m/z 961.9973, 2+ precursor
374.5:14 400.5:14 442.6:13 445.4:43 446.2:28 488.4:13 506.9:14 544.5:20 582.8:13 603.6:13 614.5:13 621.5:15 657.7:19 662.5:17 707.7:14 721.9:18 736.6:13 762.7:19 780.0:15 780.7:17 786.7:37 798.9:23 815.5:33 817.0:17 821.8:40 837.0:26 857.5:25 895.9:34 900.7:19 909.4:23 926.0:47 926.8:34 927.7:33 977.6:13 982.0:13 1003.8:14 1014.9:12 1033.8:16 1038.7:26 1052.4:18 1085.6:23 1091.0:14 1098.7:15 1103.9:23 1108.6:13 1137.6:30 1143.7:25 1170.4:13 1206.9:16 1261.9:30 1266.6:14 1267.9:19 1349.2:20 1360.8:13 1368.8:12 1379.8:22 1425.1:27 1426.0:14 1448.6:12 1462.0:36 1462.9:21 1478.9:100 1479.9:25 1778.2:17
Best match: no confident match
Neutral mass: 1921.980 Da

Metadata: The sample derives from Homo sapiens. Protease for the digest: trypsin. Instrument = LTQ Orbitrap Velos. Fragment tolerance: 0.5 m/z.